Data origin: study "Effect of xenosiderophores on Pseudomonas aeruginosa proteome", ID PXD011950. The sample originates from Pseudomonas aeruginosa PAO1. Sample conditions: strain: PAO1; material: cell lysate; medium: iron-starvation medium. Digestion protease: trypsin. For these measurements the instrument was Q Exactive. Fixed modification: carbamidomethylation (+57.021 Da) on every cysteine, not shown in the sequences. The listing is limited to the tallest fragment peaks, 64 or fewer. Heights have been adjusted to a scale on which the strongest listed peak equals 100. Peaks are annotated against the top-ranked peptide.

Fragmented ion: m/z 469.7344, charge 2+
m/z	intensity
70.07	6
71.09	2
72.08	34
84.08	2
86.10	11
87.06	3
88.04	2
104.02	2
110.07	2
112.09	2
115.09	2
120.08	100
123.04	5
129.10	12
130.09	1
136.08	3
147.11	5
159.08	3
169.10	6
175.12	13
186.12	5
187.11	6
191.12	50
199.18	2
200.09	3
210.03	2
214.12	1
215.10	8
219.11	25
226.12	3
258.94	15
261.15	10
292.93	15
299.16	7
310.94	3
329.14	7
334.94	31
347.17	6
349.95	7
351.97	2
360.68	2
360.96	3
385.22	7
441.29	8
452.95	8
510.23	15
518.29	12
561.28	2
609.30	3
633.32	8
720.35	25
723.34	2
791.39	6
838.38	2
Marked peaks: 147.11 -> y1+, 261.15 -> y2+, 518.29 -> y5+, 633.32 -> y6+, 720.35 -> y7+, 360.68 -> y7++, 791.39 -> y8+, 219.11 -> b2+, 129.10 -> y1-H2O+, 130.09 -> y1-NH3+, 191.12 -> a2+, 159.08 -> int(AS), 84.08 -> immonium K-NH3, 86.10 -> immonium L/I, 87.06 -> immonium N, 120.08 -> immonium F
Best hit: FASN[Deamidated]GSLNK
Reliability: 99%
Mods: deamidation on N4 | Formula: C40H63N11O15 | Precursor error: +4.0 ppm | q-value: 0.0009 | Protein: Lipoprotein NlpD/LppB homolog (PA3623, P45682) | Location: 190-198 | Precursor neutral mass: 937.454 Da